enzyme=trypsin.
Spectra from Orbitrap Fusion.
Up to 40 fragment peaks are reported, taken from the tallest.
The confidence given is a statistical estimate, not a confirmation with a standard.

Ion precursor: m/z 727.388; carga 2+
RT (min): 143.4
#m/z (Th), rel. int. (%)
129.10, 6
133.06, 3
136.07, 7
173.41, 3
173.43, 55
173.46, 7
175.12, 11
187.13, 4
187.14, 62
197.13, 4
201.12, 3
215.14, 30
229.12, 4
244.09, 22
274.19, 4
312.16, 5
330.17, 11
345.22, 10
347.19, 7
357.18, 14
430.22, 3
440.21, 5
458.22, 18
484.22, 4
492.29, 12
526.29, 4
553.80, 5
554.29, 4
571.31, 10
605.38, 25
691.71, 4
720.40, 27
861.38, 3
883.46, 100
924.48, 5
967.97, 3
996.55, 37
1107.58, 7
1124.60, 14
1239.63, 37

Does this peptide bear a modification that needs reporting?
No.

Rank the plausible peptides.
TLDQIYDLFAVR
Estimated probability: 0.99

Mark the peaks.
y1 (175.12), y2 (274.19), y3 (345.22), y4 (492.29), y5 (605.38), y6 (720.40), y7 (883.46), y8 (996.55), y9 (1124.60), y10 (1239.63), b2 (215.14), b3 (330.17), b4 (458.22), b5 (571.31), y9-NH3 (1107.58), y9-H2O++ (553.80), b2-H2O (197.13), b3-H2O (312.16), b4-H2O (440.21), a2 (187.14), LD-CO internal (201.12), LD internal (229.12), DQ internal (244.09), LDQ internal (357.18), imm. Y (136.07)

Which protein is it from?
GTP diphosphokinase (ABID13_004278, A0A3E2VCF5, Enterocloster citroniae), residues 277 to 288 (not unique: other genes encoding it, 2).

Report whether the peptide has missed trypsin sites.
There are none.

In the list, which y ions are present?
y1, y2, y3, y4, y5, y6, y7, y8, y9 and y10.